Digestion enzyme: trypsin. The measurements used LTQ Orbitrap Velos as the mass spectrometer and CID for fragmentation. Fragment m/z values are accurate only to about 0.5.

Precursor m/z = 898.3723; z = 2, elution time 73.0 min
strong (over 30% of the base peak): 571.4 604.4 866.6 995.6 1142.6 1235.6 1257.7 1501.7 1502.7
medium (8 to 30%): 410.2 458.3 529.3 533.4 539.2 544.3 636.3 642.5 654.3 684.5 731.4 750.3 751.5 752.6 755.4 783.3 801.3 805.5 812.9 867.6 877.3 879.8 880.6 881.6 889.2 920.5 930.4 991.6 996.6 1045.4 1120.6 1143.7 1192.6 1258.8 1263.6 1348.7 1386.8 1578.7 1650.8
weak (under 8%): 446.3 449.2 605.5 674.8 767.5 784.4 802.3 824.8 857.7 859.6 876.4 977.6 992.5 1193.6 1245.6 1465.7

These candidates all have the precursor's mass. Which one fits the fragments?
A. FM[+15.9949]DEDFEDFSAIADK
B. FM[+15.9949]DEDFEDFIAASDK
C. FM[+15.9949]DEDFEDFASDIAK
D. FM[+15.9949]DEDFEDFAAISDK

It is C, FM[+15.9949]DEDFEDFASDIAK. Matching the b and y ions to the spectrum gives 18 for A, 17 for B, 22 for C and 19 for D.

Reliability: near certain, 99%
Peak annotations: 866.6 y8; 1501.7 y13; 995.6 y9; 1257.7 y11; 1142.6 y10; 1502.7 y13 M+1; 604.4 y6; 751.5 y7; 533.4 y5; 1045.4 b8; 1143.7 y10 M+1; 867.6 y8 M+1; 1258.8 y11 M+1; 654.3 b5; 1386.8 y12; 996.6 y9 M+1; 1263.6 b10; 801.3 b6; 930.4 b7; 539.2 b4; 1192.6 b9; 783.3 b6-18; 636.3 b5-18; 1578.7 b13; 752.6 y7 M+1; 410.2 b3; 605.5 y6 M+1; 446.3 y4; 784.4 b6-18 M+1; 802.3 b6 M+1; 977.6 y9-18; 1245.6 b10-18; 824.8 y14^2; 1465.7 b12; 1193.6 b9 M+1